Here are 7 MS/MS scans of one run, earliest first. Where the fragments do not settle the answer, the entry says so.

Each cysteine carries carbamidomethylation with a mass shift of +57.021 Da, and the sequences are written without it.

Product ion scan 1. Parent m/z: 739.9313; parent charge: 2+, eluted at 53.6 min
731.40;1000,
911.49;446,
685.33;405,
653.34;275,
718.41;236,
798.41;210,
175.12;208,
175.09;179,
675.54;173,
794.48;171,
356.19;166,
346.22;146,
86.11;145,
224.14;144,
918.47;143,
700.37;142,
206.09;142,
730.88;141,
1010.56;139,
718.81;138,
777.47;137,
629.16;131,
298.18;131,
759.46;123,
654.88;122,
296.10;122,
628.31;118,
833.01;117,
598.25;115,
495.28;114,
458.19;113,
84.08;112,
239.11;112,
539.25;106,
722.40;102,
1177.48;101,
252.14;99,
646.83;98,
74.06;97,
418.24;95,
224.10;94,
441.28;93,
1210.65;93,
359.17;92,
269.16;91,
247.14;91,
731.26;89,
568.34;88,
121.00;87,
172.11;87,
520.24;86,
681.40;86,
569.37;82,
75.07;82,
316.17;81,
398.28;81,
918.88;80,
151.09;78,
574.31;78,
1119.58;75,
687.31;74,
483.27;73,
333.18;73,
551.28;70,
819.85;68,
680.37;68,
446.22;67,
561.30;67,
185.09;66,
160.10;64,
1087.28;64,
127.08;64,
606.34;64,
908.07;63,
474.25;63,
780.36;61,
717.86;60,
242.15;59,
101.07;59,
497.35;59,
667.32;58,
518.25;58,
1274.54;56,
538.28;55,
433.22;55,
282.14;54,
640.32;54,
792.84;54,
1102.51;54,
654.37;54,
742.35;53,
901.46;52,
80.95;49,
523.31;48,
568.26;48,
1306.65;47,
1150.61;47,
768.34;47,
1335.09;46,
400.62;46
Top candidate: K[Carbamyl]PSIVLIGGTHTGR, probable, 90%
Theoretical neutral mass: 1477.8365 Da | Precursor mass error: +7.8 ppm | Observed mass: 1477.848 Da
Labelled peaks:
333.18 → y3
628.31 → y6
685.33 → y7
798.41 → y8
911.49 → y9
1010.56 → y10
654.37 → y13(2+)
269.16 → b2
356.19 → b3
568.34 → b5
667.32 → y7-18
777.47 → b7-17
731.40 → precursor-17(2+)

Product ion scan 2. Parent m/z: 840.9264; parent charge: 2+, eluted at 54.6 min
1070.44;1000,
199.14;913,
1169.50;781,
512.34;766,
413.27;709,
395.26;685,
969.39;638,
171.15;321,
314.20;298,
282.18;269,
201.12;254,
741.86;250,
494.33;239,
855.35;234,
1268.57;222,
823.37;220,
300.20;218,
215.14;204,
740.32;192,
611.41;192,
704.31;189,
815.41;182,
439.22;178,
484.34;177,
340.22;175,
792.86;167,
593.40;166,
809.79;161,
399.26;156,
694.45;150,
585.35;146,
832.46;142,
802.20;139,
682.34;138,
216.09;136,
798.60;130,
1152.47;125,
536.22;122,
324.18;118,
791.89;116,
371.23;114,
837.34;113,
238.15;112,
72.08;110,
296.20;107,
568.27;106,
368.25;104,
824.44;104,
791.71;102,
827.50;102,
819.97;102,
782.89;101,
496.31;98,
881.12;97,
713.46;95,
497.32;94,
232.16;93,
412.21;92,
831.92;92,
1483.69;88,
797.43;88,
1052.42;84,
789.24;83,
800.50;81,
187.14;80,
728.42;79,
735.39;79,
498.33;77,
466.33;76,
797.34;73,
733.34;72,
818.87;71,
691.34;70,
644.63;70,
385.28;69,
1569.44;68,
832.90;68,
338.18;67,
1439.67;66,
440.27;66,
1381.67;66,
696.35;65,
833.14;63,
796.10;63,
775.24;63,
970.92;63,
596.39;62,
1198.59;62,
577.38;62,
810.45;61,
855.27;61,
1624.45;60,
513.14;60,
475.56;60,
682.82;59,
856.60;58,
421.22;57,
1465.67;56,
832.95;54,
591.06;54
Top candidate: VVTLVVTNN[Deamidated]GDETYR, confident, 98%
Theoretical neutral mass: 1679.8366 Da | Precursor mass error: +1.0 ppm | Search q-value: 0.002 | Observed mass: 1679.838 Da
Labelled peaks:
338.18 → y2
439.22 → y3
568.27 → y4
740.32 → y6
855.35 → y7
969.39 → y8
1070.44 → y9
1169.50 → y10
1268.57 → y11
1381.67 → y12
691.34 → y12(2+)
741.86 → y13(2+)
199.14 → b2
300.20 → b3
413.27 → b4
512.34 → b5
611.41 → b6
421.22 → y3-18
837.34 → y7-18
1052.42 → y9-18
1152.47 → y10-17
682.34 → y12-18(2+)
682.82 → y12-17(2+)
1465.67 → y13-17
733.34 → y13-17(2+)
782.89 → y14-17(2+)
282.18 → b3-18
395.26 → b4-18
494.33 → b5-18
593.40 → b6-18
694.45 → b7-18
385.28 → a4
831.92 → precursor-18(2+)
201.12 → VT internal
215.14 → TL internal
296.20 → VTL-18 internal
314.20 → VTL internal
72.08 → immonium V

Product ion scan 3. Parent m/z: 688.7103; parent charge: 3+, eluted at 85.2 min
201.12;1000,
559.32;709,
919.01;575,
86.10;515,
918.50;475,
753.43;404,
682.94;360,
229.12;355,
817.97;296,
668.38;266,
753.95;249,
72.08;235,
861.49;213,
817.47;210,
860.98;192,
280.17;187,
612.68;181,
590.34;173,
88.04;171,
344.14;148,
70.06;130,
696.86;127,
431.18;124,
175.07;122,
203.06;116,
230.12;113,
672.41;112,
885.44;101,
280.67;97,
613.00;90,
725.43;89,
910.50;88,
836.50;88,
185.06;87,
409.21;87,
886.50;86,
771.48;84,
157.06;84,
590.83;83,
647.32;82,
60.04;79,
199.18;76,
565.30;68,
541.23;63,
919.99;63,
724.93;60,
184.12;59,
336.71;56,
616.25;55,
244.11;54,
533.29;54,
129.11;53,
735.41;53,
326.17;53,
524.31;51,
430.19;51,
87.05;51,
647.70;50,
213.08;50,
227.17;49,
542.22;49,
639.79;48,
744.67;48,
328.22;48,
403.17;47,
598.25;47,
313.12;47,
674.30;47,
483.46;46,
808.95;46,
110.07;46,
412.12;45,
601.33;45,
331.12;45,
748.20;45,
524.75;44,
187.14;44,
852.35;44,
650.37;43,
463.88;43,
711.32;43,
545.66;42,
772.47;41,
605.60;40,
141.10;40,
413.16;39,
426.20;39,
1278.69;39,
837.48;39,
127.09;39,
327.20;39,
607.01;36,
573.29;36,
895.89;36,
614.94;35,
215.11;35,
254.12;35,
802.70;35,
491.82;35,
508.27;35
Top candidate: DLN[Deamidated]SQGLRPPVDVLPSLSR, confident, 99%
Theoretical neutral mass: 2063.1011 Da | Precursor mass error: +3.8 ppm | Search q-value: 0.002 | Observed mass: 2063.109 Da
Labelled peaks:
559.32 → y5
280.17 → y5(2+)
672.41 → y6
336.71 → y6(2+)
771.48 → y7
886.50 → y8
590.34 → y11(2+)
668.38 → y12(2+)
724.93 → y13(2+)
753.43 → y14(2+)
817.47 → y15(2+)
860.98 → y16(2+)
918.50 → y17(2+)
650.37 → y18(3+)
229.12 → b2
344.14 → b3
431.18 → b4
616.25 → b6
885.44 → b8
647.32 → b12(2+)
696.86 → b13(2+)
533.29 → y10-17(2+)
808.95 → y15-17(2+)
413.16 → b4-18
541.23 → b5-18
598.25 → b6-18
711.32 → b7-18
88.04 → a1
201.12 → a2
185.06 → N[Deamidated]S-18 internal
203.06 → N[Deamidated]S internal
331.12 → N[Deamidated]SQ internal
409.21 → PPVD internal
524.31 → PVDVL internal
60.04 → immonium S
70.06 → immonium P
72.08 → immonium V
86.10 → immonium L/I
725.43 → y13(2+) M+1
817.97 → y15(2+) M+1

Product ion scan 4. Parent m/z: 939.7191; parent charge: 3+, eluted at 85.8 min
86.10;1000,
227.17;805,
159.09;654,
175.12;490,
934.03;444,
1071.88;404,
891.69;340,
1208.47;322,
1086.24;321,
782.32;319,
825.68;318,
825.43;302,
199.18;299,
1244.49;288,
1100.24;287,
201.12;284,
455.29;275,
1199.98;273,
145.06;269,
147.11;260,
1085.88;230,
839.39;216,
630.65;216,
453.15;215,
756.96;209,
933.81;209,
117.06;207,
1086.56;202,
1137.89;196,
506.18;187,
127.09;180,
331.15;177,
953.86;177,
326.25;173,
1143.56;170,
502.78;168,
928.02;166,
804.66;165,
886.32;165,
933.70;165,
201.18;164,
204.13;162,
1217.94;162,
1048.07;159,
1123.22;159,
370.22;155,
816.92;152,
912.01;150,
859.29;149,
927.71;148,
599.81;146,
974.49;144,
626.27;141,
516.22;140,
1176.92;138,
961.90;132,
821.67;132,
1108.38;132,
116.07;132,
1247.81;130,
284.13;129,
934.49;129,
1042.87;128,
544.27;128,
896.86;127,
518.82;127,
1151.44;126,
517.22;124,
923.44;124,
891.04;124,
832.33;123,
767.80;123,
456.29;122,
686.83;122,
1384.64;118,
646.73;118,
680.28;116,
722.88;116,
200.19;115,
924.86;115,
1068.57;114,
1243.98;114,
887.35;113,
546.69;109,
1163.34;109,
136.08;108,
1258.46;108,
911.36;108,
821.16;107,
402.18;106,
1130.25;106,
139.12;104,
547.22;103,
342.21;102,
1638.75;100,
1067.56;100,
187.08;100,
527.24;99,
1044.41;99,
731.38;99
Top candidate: not identified
Observed mass: 2816.135 Da

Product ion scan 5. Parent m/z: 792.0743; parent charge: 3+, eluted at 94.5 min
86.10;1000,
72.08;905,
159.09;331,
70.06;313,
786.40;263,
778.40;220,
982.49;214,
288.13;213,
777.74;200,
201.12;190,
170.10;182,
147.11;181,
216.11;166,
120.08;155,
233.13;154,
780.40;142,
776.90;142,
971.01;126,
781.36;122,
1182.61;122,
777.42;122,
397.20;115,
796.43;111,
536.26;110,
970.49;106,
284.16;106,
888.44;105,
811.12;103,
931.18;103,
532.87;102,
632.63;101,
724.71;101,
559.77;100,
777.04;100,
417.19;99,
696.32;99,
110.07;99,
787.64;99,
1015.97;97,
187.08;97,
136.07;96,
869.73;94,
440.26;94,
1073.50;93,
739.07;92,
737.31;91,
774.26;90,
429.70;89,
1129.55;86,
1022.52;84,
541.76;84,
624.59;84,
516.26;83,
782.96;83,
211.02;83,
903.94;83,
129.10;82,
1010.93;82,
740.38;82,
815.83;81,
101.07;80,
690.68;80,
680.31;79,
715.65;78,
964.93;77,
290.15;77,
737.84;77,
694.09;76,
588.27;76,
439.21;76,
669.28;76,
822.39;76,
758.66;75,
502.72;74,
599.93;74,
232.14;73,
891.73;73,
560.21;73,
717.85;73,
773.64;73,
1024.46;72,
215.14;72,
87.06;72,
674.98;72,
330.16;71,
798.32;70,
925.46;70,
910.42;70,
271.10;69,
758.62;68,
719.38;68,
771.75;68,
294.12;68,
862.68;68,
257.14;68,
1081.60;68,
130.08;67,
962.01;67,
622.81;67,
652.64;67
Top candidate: WTFTDK[Carbamyl]GTVISIGEDAVAHGVK, unlikely, 35%; else other, likely, 65%
Observed mass: 2373.201 Da
Labelled peaks:
147.11 → y1
440.26 → y4
796.43 → y8
925.46 → y9
982.49 → y10
1182.61 → y12
776.90 → y16(2+)
970.49 → y19(2+)
288.13 → b2
536.26 → b4
822.39 → b6
129.10 → y1-18
962.01 → y19-17(2+)
417.19 → b3-18
781.36 → b14-17(2+)
786.40 → precursor-17(3+)
72.08 → immonium V
86.10 → immonium L/I
110.07 → immonium H
120.08 → immonium F
159.09 → immonium W

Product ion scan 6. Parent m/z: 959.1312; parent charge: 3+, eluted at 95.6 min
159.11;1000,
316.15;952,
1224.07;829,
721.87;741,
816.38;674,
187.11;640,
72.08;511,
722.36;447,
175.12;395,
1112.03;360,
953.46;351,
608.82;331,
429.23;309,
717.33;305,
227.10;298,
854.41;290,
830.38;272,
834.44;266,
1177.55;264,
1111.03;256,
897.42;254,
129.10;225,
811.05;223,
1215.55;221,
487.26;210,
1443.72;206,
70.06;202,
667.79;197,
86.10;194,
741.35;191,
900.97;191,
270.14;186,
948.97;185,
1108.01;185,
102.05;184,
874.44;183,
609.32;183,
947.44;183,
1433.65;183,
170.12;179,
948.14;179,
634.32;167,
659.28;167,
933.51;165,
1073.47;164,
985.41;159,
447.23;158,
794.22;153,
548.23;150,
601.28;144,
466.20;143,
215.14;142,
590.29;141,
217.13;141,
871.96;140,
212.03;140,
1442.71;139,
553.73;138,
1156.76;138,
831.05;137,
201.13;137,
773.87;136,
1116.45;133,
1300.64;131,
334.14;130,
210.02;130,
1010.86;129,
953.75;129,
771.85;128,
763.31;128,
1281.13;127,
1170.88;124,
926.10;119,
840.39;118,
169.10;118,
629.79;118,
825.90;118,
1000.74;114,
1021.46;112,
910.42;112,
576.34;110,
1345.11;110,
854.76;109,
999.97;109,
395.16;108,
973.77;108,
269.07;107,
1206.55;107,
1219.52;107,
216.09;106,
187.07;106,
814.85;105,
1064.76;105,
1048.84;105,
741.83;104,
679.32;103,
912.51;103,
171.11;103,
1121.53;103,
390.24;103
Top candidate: SVELPEPSAEGISVPEPGEVSIFPSQR with a calcium ion in place of two protons (+37.947 Da) (unlocalised), possible, 40%; else other, possible, 60%
Observed mass: 2874.372 Da
Labelled peaks:
175.12 → y1
487.26 → y4
634.32 → y5
834.44 → y7
933.51 → y8
608.82 → y11(2+)
1442.71 → y13
721.87 → y13(2+)
1111.03 → y21(2+)
1224.07 → y23(2+)
1345.11 → y25(2+)
187.11 → b2
316.15 → b3
429.23 → b4
1433.65 → b14
1215.55 → y23-17(2+)
169.10 → b2-18
1116.45 → b11-18
159.11 → a2
953.46 → precursor-17(3+)
70.06 → immonium P
72.08 → immonium V
86.10 → immonium L/I
102.05 → immonium E
1443.72 → y13 M+1

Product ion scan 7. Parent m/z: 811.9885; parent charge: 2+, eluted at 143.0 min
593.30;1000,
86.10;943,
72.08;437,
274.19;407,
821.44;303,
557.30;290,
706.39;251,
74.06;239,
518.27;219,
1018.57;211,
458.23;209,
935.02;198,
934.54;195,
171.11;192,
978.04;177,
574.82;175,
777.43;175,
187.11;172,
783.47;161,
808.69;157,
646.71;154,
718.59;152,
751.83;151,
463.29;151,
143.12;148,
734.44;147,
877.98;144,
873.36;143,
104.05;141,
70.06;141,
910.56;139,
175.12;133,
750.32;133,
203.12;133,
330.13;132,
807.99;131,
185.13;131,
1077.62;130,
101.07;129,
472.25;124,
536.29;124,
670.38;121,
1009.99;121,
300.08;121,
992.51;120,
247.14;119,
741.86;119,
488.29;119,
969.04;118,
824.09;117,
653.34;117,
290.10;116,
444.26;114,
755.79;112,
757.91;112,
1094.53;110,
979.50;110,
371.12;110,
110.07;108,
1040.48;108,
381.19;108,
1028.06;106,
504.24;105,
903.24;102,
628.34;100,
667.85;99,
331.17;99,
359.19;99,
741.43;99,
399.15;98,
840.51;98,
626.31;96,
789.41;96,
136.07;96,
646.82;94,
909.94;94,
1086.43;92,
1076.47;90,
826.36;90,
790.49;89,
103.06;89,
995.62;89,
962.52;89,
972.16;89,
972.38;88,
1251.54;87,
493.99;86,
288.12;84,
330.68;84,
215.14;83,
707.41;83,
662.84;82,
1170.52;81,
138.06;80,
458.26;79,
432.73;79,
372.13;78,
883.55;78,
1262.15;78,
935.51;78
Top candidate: [Carbamyl]-IGPFGLLVIIPDAVR, possible, 60%; else other, possible, 40%
Observed mass: 1621.962 Da
Labelled peaks:
175.12 → y1
274.19 → y2
557.30 → y5
670.38 → y6
783.47 → y7
995.62 → y9
458.23 → b4
628.34 → b6
741.43 → b7
840.51 → b8
70.06 → immonium P
72.08 → immonium V
86.10 → immonium L/I

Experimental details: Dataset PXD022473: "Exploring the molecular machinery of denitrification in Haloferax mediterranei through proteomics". In terms of species, the sample is from Haloferax mediterranei ATCC 33500. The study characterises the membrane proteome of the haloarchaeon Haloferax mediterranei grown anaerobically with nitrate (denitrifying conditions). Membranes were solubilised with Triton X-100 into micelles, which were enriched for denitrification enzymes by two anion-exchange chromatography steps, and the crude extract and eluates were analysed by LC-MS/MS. Protein cleavage by trypsin. Fragmentation was carried out by CID.